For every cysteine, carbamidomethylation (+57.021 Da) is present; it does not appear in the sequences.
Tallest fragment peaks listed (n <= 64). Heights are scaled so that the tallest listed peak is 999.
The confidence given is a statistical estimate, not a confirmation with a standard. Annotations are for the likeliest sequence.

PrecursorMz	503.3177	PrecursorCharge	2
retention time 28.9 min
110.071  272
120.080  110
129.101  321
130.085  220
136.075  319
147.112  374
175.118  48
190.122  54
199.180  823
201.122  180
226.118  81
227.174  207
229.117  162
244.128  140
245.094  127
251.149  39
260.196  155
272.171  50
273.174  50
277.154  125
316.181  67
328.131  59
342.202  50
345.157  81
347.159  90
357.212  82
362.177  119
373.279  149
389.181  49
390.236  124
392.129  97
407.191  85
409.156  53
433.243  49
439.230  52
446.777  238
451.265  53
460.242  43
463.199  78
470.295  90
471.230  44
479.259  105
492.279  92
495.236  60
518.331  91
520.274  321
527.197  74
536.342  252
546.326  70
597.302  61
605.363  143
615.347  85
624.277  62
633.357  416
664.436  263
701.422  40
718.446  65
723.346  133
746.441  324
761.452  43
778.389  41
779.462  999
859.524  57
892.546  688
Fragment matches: 147.11 [y1+ +K] | 260.20 [y2+ +L] | 373.28 [y3+ +L] | 536.34 [y4+ +Y] | 664.44 [y5+ +K] | 779.46 [y6+ +D] | 390.24 [y6++] | 892.55 [y7+ +L] | 446.78 [y7++] | 227.17 [b2+ +IL] | 342.20 [b3+ +D] | 470.30 [b4+ +K] | 633.36 [b5+ +Y] | 746.44 [b6+ +L] | 859.52 [b7+ +L] | 129.10 [y1-H2O+] | 130.09 [y1-NH3+] | 518.33 [y4-H2O+] | 761.45 [y6-H2O+] | 615.35 [b5-H2O+] | 199.18 [a2+] | 605.36 [a5+] | 718.45 [a6+] | 201.12 [int(LD-CO)] | 229.12 [int(LD)] | 244.13 [int(DK)] | 277.15 [int(YL)] | 357.21 [int(LDK)] | 407.19 [int(DKY)] | 520.27 [int(LDKY)] | 136.08 [imm. Y]
Peptide: ILDKYLLK (medium); or IIDKYILK (very low); or LIDKYIIK (very low)
The sequence fits with Ile and with Leu.

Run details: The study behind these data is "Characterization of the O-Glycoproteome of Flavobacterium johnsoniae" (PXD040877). Sample origin: Flavobacterium johnsoniae UW101. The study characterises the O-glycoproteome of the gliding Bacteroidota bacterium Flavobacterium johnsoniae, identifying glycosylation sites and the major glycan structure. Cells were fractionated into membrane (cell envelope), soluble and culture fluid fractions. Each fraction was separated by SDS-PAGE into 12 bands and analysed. The sample: strain: UW101; material: soluble fraction; extract: SDS-PAGE gel bands, trypsin digest. The proteins were cleaved with trypsin. Tandem mass spectra were obtained on Orbitrap Fusion Lumos.